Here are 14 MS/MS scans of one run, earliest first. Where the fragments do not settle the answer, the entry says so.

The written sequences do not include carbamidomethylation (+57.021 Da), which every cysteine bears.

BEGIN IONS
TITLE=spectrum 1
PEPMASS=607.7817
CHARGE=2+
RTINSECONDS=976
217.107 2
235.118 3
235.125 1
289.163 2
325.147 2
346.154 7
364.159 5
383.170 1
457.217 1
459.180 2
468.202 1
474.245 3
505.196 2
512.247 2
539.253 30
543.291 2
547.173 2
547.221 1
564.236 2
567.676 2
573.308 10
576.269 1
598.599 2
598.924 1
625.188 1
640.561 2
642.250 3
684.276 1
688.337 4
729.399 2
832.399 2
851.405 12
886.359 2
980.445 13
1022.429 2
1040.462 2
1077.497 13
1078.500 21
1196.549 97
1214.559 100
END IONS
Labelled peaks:
mz,ion
289.163,y3 +GGR
474.245,y6 +GAG
573.308,y7 +V
688.337,y8 +D
851.405,y9 +Y
980.445,y10 +E
1077.497,y11 +P
539.253,y11²⁺
235.118,b2 +HP
364.159,b3 +E
642.250,b5 +YD
1040.462,b11
457.217,y6-NH3
217.107,b2-H2O
346.154,b3-H2O
1022.429,b11-H2O
1214.559,precursor
505.196,int. PEYD
Hits:
- HPEYDVGAGGGR (99%)
Formula: C51H75N17O18
Backbone bonds with an ion: 8 of 11

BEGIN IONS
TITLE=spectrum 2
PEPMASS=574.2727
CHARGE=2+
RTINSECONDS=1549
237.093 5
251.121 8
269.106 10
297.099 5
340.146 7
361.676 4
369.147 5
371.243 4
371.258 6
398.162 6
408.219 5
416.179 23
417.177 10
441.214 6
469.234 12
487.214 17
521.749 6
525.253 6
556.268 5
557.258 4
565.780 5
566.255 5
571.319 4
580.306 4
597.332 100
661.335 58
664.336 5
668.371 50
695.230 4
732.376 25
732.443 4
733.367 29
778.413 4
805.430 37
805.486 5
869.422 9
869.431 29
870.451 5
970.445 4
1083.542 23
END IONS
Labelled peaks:
mz,ion
661.335,y5
732.376,y6 +A
869.431,y7 +H
416.179,b3 +FMH
487.214,b4 +A
371.243,y3-CH4SO
668.371,y6-CH4SO
805.430,y7-CH4SO
398.162,b3-H2O
566.255,b5-H2O
251.121,a2
340.146,int. MHA
Hits:
- FMHAPELM[Oxidation]R (90%)
Formula: C50H78N14O13S2
Backbone bonds with an ion: 3 of 8

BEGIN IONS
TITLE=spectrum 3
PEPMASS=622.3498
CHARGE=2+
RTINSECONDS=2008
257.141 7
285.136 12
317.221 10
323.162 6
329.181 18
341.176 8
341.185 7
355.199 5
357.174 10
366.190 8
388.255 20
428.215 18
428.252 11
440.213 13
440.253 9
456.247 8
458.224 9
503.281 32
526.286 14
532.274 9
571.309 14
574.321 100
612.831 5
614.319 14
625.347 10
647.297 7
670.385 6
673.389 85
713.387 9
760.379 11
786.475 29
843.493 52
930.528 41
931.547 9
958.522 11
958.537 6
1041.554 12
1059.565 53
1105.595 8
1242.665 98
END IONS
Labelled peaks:
mz,ion
317.221,y3 +VAK
388.255,y4 +A
503.281,y5 +D
574.321,y6 +A
673.389,y7 +V
786.475,y8 +L
843.493,y9 +G
930.528,y10 +S
1059.565,y11 +E
458.224,b5
571.309,b6 +L
670.385,b7 +V
1041.554,y11-H2O
440.213,b5-H2O
357.174,int. VADA
Hits:
- ALESGLVADAVAK (99%)
Formula: C54H94N14O19
Backbone bonds with an ion: 9 of 12
Probable second peptide in the scan: HFVVLDVEER (2+, m/z 621.83): b2 285.136, y4 532.274, y5 647.297, y6 760.379, y8 958.522, y9 1105.595

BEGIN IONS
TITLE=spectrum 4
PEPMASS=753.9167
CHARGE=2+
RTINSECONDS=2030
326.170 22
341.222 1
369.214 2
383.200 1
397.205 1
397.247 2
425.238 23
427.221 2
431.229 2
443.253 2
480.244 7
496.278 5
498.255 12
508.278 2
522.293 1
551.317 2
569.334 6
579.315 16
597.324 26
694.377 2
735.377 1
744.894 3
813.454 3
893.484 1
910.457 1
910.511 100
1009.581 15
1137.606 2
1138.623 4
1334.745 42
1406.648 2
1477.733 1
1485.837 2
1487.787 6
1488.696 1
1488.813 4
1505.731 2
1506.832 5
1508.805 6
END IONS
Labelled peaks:
mz,ion
813.454,y8
910.511,y9 +P
1009.581,y10 +V
1138.623,y11 +E
1334.745,y13 +PV
369.214,b4
498.255,b5 +E
597.324,b6 +V
694.377,b7 +P
893.484,y9-NH3
480.244,b5-H2O
579.315,b6-H2O
1506.832,precursor
326.170,int. PVE
425.238,int. PVEV
427.221,int. TPVE
522.293,int. PVEVP
Hits:
- ATPVEVPGPGQSVIR (90%)
Formula: C66H111N19O21
Backbone bonds with an ion: 5 of 14

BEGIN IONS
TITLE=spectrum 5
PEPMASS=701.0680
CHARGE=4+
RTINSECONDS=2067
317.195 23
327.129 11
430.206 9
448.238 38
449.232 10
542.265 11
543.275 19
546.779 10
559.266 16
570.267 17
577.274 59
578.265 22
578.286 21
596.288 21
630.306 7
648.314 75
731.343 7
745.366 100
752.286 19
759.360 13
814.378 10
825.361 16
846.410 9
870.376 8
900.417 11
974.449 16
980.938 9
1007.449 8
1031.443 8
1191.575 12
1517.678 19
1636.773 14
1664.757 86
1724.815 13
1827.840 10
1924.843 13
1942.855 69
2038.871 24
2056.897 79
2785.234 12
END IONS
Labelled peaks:
mz,ion
317.195,y3 +AAR
448.238,y4 +M
577.274,y5 +E
648.314,y6 +A
745.366,y7 +P
430.206,y8²⁺ +N
974.449,y9 +D
570.267,b5
846.410,b7 +YL
1191.575,b10 +HHA
596.288,b10²⁺
1517.678,b14
759.360,b14²⁺
1664.757,b15 +F
1827.840,b16 +Y
1942.855,b17 +D
2056.897,b18 +N
559.266,y5-H2O
630.306,y6-H2O
1924.843,b17-H2O
2038.871,b18-H2O
1636.773,a15
327.129,int. DNP
Hits:
- VGEFHYLHHAPDGGFYDNPAEMAAR (99%)
Formula: C126H173N35O37S
Backbone bonds with an ion: 12 of 24

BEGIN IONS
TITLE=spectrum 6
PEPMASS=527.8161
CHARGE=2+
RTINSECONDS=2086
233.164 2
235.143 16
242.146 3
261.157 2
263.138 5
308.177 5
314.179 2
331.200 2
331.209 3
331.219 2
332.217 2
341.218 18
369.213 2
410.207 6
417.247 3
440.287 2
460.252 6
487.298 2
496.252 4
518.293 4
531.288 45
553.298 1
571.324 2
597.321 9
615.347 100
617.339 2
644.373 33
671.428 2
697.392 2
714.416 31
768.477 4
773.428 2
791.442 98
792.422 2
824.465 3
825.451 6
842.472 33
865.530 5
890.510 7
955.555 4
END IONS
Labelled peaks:
mz,ion
417.247,y3 +LER
518.293,y4 +T
615.347,y5 +P
308.177,y5²⁺
714.416,y6 +V
842.472,y7 +Q
955.555,y8 +L
341.218,b3 +VLQ
440.287,b4 +V
697.392,y6-NH3
824.465,y7-H2O
825.451,y7-NH3
Hits:
- VLQVPTLER (99%)
Formula: C47H83N13O14
Backbone bonds with an ion: 6 of 8
Probable second peptide in the scan: YVFIAEGVR (2+, m/z 527.29): b2 263.138, y3 331.209, b3 410.207, y4 460.252, y5 531.288, y6 644.373, y7 791.442, y8 890.510

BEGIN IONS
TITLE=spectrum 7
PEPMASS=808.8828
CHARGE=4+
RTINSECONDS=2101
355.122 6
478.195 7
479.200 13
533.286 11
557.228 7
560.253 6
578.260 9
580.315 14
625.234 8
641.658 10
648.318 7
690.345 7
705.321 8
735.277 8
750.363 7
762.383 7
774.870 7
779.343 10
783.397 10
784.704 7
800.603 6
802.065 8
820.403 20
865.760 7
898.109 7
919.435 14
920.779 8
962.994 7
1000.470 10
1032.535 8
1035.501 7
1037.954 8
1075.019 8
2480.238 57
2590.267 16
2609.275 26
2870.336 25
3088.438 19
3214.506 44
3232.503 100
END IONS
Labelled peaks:
mz,ion
533.286,y5
648.318,y6 +D
820.403,y8 +TA
690.345,y20³⁺
2480.238,y24
2870.336,y27 +DM[Oxidation]Q
750.363,y28⁴⁺ +Q
478.195,b4
625.234,b5 +M[Oxidation]
1037.954,b19²⁺
2590.267,y25-H2O
735.277,b6-H2O
3232.503,precursor
Hits:
- FSQDM[Oxidation]QPTNVFGGKDGYGEPIKTADGGIMR (90%)
Formula: C139H214N38O47S2
Backbone bonds with an ion: 10 of 29

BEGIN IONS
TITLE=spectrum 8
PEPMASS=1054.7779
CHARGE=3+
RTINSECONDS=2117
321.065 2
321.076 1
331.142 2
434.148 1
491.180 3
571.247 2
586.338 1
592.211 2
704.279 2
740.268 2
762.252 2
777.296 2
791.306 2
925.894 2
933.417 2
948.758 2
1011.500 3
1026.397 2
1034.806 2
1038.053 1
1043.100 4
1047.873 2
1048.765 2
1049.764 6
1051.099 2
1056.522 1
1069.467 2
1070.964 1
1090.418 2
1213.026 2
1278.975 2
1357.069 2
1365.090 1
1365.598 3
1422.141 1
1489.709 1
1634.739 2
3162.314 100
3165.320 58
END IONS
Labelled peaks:
mz,ion
1365.090,y24²⁺
321.065,b2 +CC
434.148,b3 +L
491.180,b4 +G
592.211,b5 +T
1026.397,b8 +M[Oxidation]TW
1090.418,b19²⁺
1048.765,precursor-H2O³⁺
1365.598,y24²⁺ M+1
Hits:
- CCLGTM[Oxidation]TWGSQNTEAEAHEQMDYALSR (50%)
- CCLGTMTWGSQNTEAEAHEQM[Oxidation]DYALSR (10%)

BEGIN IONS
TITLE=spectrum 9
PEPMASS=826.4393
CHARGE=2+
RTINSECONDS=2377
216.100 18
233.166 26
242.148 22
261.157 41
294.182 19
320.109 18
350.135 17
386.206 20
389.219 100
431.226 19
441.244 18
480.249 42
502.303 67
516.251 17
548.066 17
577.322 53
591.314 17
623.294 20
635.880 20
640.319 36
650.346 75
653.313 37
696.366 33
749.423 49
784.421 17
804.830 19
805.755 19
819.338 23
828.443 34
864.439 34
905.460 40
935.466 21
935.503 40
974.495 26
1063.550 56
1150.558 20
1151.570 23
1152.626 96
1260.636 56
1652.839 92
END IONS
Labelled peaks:
mz,ion
480.249,y4
650.346,y6 +AV
749.423,y7 +V
864.439,y8 +D
935.466,y9 +A
1063.550,y10 +Q
1150.558,y11 +S
696.366,y13²⁺ +IQ
261.157,b2 +LF
502.303,b4 +IQ
1260.636,y12-H2O
233.166,a2
389.219,int. FIQ
1151.570,y11 M+1
Hits:
- LFIQSQADVAVFGEK (98%)
Formula: C76H118N18O23
Backbone bonds with an ion: 8 of 14

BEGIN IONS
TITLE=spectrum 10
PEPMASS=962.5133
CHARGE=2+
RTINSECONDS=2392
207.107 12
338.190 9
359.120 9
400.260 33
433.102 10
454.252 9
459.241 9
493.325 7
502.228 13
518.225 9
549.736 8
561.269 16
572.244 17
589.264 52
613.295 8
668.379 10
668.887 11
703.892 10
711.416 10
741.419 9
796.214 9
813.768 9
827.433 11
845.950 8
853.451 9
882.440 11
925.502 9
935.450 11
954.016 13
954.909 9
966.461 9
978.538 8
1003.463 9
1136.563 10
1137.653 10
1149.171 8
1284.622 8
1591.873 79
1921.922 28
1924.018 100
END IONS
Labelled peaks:
mz,ion
400.260,y4
711.416,y7 +PVD
925.502,y9 +VD
1137.653,y11 +LV
668.379,y13²⁺ +PT
853.451,y17²⁺
502.228,b5
589.264,b6 +S
454.252,y9-H2O²⁺
882.440,b9-H2O
561.269,a6
1924.018,precursor
668.887,y13²⁺ M+1
Hits:
- FADPASPTLVVDPVDPGVK (90%)
Formula: C88H138N20O28
Backbone bonds with an ion: 7 of 18

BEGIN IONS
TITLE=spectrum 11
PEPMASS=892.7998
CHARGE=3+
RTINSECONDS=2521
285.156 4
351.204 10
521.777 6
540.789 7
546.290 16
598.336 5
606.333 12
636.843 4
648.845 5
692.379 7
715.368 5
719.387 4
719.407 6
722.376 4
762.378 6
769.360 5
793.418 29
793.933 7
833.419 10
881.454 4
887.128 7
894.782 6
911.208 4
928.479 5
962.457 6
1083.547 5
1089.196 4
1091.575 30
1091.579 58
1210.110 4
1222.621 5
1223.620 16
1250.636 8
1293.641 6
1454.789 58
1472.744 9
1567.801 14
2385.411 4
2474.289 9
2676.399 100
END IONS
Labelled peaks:
mz,ion
351.204,y3 +FGK
1091.575,y11
546.290,y11²⁺
1222.621,y12 +M
1293.641,y13 +A
928.479,b8
606.333,b11²⁺ +VAI
692.379,b13²⁺ +TA
1454.789,b14 +A
793.418,b15²⁺ +M
540.789,b10-H2O²⁺
719.387,b14-NH3²⁺
1567.801,b15-H2O
833.419,b16-NH3²⁺
887.128,precursor-NH3³⁺
2676.399,precursor
Hits:
- QAEKDDKIVAITAAMPSGTGLDLFGK (60%)

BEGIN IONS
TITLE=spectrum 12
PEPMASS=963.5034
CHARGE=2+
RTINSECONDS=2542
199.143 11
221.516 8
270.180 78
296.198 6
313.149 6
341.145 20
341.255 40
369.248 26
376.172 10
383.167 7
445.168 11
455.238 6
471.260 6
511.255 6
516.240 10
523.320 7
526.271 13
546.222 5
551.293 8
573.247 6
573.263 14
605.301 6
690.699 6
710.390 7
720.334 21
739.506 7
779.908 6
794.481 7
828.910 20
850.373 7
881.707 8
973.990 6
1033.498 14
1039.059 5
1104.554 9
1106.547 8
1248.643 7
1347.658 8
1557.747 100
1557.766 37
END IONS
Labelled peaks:
mz,ion
516.240,y4
573.263,y5 +G
720.334,y6 +F
1033.498,y9 +ALE
1557.747,y15
828.910,y16²⁺ +V
199.143,b2 +VV
270.180,b3 +A
369.248,b4 +V
523.320,b6 +PG
341.255,a4
341.145,int. PGGE
Hits:
- VVAVPGGEIAALEFGPEDR (90%)
Formula: C86H136N22O28
Backbone bonds with an ion: 8 of 18

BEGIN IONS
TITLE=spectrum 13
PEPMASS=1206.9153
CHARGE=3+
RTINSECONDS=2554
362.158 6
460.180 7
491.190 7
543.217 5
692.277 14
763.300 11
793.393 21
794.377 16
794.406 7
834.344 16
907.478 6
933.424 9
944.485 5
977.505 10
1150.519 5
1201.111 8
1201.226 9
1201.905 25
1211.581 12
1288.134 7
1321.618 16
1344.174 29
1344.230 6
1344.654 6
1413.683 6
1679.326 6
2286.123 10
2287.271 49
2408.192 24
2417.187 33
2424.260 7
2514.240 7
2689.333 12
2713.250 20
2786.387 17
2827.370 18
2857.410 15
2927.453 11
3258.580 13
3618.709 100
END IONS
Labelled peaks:
mz,ion
793.393,y7
977.505,y9 +AL
2286.123,y21
2927.453,y28
3258.580,y31 +EAM
1679.326,y32²⁺ +V
692.277,b6
763.300,b7 +A
834.344,b8 +A
933.424,b9 +V
1321.618,b25²⁺
2713.250,b26 +A
1413.683,b27²⁺ +L
794.406,y15-H2O²⁺
543.217,b5-H2O
1201.226,precursor-NH3³⁺
3618.709,precursor
Hits:
- TCVEAMAAVNGQTQSLHTNSLDEALALPTDFSAR (90%)
Formula: C151H244N44O55S2
Backbone bonds with an ion: 10 of 33

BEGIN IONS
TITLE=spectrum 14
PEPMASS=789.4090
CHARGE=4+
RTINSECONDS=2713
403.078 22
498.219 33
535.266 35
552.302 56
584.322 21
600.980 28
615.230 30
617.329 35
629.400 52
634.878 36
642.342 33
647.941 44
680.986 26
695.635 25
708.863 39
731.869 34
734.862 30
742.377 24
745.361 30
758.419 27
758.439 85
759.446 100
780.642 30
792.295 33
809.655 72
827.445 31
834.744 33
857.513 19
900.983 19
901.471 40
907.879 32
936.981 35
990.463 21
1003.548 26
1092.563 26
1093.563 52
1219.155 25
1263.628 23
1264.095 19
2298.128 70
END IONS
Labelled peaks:
mz,ion
629.400,y5
758.439,y6 +E
857.513,y7 +V
642.342,y11²⁺
552.302,b10²⁺
742.377,b14²⁺
600.980,b17³⁺ +VAF
2298.128,b22
1263.628,b24²⁺ +VE
827.445,y15-H2O²⁺
Hits:
- RHGQEIPLATEGGHVAFAPVDDVEIEVLR (90%)
Formula: C139H220N40O44
Backbone bonds with an ion: 7 of 28

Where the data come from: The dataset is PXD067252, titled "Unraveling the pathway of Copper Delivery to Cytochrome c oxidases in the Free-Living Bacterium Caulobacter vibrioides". Biological source: Caulobacter vibrioides NA1000. Conditions of this sample: strain: NA1000; material: whole cells. Digestion: trypsin. The instrument was timsTOF Pro.